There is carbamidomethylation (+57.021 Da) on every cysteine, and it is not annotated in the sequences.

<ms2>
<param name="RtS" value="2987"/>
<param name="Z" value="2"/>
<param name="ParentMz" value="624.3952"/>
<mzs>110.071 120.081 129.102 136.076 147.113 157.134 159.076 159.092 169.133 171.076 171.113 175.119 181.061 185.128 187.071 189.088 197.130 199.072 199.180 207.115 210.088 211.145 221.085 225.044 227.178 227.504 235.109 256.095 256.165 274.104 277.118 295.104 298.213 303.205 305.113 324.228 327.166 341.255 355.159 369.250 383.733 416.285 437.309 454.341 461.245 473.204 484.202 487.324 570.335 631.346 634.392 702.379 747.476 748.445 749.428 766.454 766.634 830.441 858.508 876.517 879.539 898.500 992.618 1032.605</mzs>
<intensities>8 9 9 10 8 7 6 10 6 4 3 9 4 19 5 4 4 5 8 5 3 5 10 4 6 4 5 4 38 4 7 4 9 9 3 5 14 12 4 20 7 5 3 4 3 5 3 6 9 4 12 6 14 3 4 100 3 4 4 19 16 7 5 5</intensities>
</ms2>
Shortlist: {"LAALLPVGPGALR": "99%"}
Mass error: -0.2 ppm
Share of listed intensity explained: 49%
Backbone bonds with an ion: 6 of 12
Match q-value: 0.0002
Measured neutral mass: 1246.776 Da
Order not shown by the fragments: L1-A2, P6-V7, G8-L12
Matched peaks: 157.134: a2 | 169.133: int. PV-28 | 175.119: y1 | 185.128: b2 | 197.130: int. PV | 211.145: int. LP | 256.165: b3 | 298.213: int. ALL | 324.228: int. LLP | 341.255: a4 | 369.250: b4 | 383.733: y8(2+) | 570.335: y6 | 749.428: y8-17 | 766.454: y8 | 879.539: y9 | 992.618: y10
Probable second peptide in the scan: ESGVELFAIGVK, 2+, precursor 624.85. Ions: 147.113: y1 | 274.104: b3 | 303.205: y3 | 416.285: y4 | 487.324: y5 | 634.392: y6 | 747.476: y7 | 876.517: y8 | 1032.605: y10

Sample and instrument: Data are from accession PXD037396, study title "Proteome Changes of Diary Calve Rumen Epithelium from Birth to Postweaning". This one is from Bos taurus. Conditions of this sample: strain: Holstein; material: rumen epithelium. Digestion protease: trypsin. These are HCD spectra acquired on Q Exactive HF.